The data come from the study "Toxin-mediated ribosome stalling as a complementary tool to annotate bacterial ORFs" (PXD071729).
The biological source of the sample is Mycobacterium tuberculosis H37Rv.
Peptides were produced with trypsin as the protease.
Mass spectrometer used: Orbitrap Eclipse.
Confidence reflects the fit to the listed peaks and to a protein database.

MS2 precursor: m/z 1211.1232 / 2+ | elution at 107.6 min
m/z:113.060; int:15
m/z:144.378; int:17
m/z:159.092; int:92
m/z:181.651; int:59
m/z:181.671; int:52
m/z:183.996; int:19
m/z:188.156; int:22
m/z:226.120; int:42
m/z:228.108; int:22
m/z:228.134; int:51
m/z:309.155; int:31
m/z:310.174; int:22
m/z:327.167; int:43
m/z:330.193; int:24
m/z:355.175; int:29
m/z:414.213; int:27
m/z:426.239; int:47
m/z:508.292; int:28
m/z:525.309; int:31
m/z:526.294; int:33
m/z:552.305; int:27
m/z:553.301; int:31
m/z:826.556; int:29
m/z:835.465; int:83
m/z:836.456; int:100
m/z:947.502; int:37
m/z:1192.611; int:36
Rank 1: LNWPAGTVVYEIDQPSVLEYK (good)
Molecular formula: C113H169N25O34; Calculated monoisotopic mass: 2420.2264 Da; Intensity explained: 40%; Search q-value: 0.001; Protein: Putative S-adenosyl-L-methionine-dependent methyltransferase Rv0145 (Rv0145, P9WFJ1); Position in protein: 123-143; Species: Mycobacterium tuberculosis; Observed mass: 2420.232 Da; Order taken from the database: L1-N2, P4-Q14, P15-V17, L18-E19, Y20-K21
Peak identities:
m/z 159.092: imm W
m/z 835.465: y7
m/z 228.134: b2
m/z 327.167: int. PAGT
m/z 226.120: int. PAG
m/z 355.175: int. WPA
m/z 414.213: b3
m/z 552.305: y4
m/z 310.174: y2